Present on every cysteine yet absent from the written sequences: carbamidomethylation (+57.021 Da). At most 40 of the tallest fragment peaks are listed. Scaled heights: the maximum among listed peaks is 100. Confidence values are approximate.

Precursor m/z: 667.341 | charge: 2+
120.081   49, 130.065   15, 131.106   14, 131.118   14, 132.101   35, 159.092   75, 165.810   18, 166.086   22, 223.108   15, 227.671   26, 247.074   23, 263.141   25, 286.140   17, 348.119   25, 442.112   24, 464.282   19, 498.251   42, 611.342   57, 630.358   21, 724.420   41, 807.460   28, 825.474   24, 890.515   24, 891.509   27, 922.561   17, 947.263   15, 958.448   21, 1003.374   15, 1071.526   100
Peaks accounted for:
y1 132.101
MD internal 247.074
y2 263.141
TMD internal 348.119
b5 498.251
b6 611.342
b7 724.420
b8-H2O 807.460
b8 825.474
b10 1071.526
Interpretation: IPEGTILTMDML - very high, 99%
Modified residues: none
Elemental formula: C58H100N12O19S2
Explained intensity: 47%
Bond coverage: 6 of 11
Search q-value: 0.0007
Taxon: Homo sapiens
Neutral mass: 1332.667 Da
Residues whose order the peaks leave open: I1-T5, M9-D10

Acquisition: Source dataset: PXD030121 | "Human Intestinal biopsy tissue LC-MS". The sample analysed here came from Homo sapiens. Proteomic analysis of colon biopsy tissue from ulcerative colitis patients, comparing responders and non-responders to infliximab, and severe versus mild disease without infliximab history. The aim is to identify candidate drug targets and predictors of non-response to infliximab. Digestion: trypsin. The peptide ions were fragmented by HCD; the mass spectrometer was Orbitrap Exploris 480.